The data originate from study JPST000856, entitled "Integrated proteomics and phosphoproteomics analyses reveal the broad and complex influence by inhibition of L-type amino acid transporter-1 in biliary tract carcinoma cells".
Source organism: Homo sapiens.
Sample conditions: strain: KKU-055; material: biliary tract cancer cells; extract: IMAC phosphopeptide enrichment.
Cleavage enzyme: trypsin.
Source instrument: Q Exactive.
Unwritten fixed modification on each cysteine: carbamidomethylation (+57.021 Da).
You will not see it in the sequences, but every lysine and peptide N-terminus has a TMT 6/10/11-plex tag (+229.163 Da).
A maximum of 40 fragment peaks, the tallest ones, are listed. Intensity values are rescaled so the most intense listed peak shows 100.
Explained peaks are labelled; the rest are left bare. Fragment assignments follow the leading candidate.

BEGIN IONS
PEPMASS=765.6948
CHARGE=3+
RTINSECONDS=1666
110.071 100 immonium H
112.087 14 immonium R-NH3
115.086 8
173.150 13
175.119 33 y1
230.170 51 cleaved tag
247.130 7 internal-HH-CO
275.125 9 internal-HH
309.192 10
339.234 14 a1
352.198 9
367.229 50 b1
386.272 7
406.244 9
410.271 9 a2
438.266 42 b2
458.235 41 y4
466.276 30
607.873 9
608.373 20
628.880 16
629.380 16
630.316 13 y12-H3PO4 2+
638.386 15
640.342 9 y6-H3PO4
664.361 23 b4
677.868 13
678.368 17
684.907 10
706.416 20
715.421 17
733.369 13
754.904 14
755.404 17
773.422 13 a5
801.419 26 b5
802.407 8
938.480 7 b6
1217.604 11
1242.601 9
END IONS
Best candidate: HAPEHHPGHGDRLS(+79.97)PGER (0.90)
Error: -1.4 ppm
Matched intensity: 60%
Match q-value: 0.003
Protein: Ubiquitin carboxyl-terminal hydrolase 42 (USP42, Q9H9J4)
Position in protein: 994-1011
Taxon: Homo sapiens
Measured neutral mass: 2294.063 Da
Order not fixed by the main ion series: P3-E4, P7-S14, P15-E17